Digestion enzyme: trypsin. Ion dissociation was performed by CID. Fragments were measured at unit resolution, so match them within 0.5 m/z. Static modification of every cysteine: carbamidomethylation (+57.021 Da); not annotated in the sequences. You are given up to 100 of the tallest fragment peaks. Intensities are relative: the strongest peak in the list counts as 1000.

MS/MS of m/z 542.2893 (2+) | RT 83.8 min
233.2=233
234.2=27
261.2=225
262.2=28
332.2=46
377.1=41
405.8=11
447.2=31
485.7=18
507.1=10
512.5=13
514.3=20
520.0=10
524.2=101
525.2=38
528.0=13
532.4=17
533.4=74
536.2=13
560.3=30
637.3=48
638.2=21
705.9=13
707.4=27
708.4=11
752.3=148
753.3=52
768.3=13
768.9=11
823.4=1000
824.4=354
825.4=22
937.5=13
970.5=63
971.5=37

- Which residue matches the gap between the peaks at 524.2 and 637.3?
  The gap is 113.1, which matches leucine or isoleucine (L/I), residue mass 113.1.

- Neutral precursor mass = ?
  Using (m/z − 1.00728) × 2, the mass is 1082.564 Da.

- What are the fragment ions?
  377.1 y3 +TEK
524.2 y4 +F
637.3 y5 +L
752.3 y6 +D
823.4 y7 +A
970.5 y8 +F
261.2 b2 +LF
332.2 b3 +A
447.2 b4 +D
560.3 b5 +L
707.4 b6 +F
937.5 b8 +TE
233.2 a2
533.4 prec-H2O++
525.2 y4 iso1
638.2 y5 iso1
708.4 b6 iso1
753.3 y6 iso1
824.4 y7 iso1
971.5 y8 iso1

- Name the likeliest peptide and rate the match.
  LFADLFTEK
Confidence: 0.99
Also possible: -

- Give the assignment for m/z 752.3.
  The signal at m/z 752.3 is annotated y6: the last 6 residues (DLFTEK), charge 1+.

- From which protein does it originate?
  Cysteine synthase A (cysK, P0ABK6), residues 311 to 319.